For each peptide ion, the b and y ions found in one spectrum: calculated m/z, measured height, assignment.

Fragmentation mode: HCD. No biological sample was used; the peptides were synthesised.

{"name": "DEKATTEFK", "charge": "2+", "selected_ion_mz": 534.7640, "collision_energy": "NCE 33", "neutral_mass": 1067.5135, "peak_mz": [147.113, 245.077, 294.181, 373.172, 412.729, 423.224, 444.209, 477.251, 524.271, 545.257, 625.319, 646.304, 696.356, 775.347, 824.451, 922.415], "y": [98, 61, 74, 7, 85, 10, 19, 53, 18, 6, 45, 5, 100, 36, 57, 7], "label": ["y1", "b2", "y2", "b3", "y7^2+", "y3", "b4", "y8^2+", "y4", "b5", "y5", "b6", "y6", "b7", "y7", "b8"]}

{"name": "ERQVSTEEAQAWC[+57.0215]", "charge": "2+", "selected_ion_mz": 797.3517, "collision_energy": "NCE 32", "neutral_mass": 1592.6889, "peak_mz": [179.048, 286.151, 365.128, 414.210, 415.704, 436.165, 480.225, 513.278, 515.744, 564.224, 579.773, 600.310, 615.291, 635.261, 701.358, 708.331, 830.400, 959.443, 1030.480, 1158.539, 1229.576, 1415.655], "y": [100, 3, 77, 4, 3, 10, 16, 16, 13, 3, 6, 9, 18, 1, 9, 10, 20, 33, 28, 44, 79, 12], "label": ["y1", "b2", "y2", "b3", "b7^2+", "y3", "b8^2+", "b4", "b9^2+", "y4", "b10^2+", "b5", "b11^2+", "y5", "b6", "b12^2+", "b7", "b8", "b9", "b10", "b11", "b12"]}

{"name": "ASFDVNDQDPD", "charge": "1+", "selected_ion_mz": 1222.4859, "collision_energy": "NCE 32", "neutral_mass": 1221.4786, "peak_mz": [159.076, 231.098, 306.145, 346.124, 421.172, 520.240, 634.283, 749.310, 877.369, 992.396], "y": [16, 77, 5, 19, 100, 30, 10, 17, 4, 7], "label": ["b2", "y2", "b3", "y3", "b4", "b5", "b6", "b7", "b8", "b9"]}

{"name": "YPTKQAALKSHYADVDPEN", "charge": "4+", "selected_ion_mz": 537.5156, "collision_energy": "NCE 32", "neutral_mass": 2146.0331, "peak_mz": [133.061, 261.123, 359.156, 362.171, 380.703, 463.582, 487.261, 490.266, 525.604, 558.626, 596.969, 613.338, 618.325, 629.320, 689.362, 694.870, 730.388, 760.399, 787.902, 837.436, 873.483, 894.949, 943.476, 943.966, 1001.578, 1225.669], "y": [100, 6, 3, 3, 3, 2, 4, 5, 33, 7, 77, 9, 4, 3, 4, 7, 10, 5, 23, 11, 7, 78, 1, 1, 1, 1], "label": ["y1", "b2", "y3", "b3", "b7^2+", "b12^3+", "b13^3+", "b4", "b14^3+", "b15^3+", "b16^3+", "b11^2+", "b5", "b17^3+", "b6", "b12^2+", "b13^2+", "b7", "b14^2+", "b15^2+", "b8", "b16^2+", "b17^2+", "y17^2+", "b9", "b11"]}

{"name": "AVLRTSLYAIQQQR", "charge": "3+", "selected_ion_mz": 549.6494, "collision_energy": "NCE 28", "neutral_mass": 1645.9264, "peak_mz": [171.113, 175.119, 280.151, 303.178, 314.692, 336.693, 371.235, 372.212, 431.236, 440.298, 452.766, 453.743, 488.285, 544.827, 559.295, 628.378, 672.379, 682.376, 738.918, 741.462, 743.416, 788.452, 904.525, 906.479, 975.562, 1088.646], "y": [4, 8, 8, 12, 1, 15, 2, 3, 38, 2, 12, 5, 12, 1, 100, 8, 42, 2, 17, 47, 33, 1, 28, 7, 51, 7], "label": ["b2", "y1", "y4^2+", "y2", "b6^2+", "y5^2+", "b7^2+", "y6^2+", "y3", "b4", "b8^2+", "y7^2+", "b9^2+", "b10^2+", "y4", "b6", "y5", "y11^2+", "y12^2+", "b7", "y6", "y13^2+", "b8", "y7", "b9", "b10"]}

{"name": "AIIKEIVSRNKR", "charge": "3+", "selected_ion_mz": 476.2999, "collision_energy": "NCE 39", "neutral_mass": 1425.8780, "peak_mz": [175.119, 185.128, 303.214, 330.699, 380.233, 417.257, 436.775, 501.296, 565.344, 621.886, 660.390, 678.428, 759.458, 1001.585], "y": [37, 19, 3, 2, 3, 4, 24, 50, 100, 93, 2, 4, 2, 2], "label": ["y1", "b2", "y2", "y5^2+", "y6^2+", "y3", "y7^2+", "y8^2+", "y9^2+", "y10^2+", "y5", "y11^2+", "y6", "y8"]}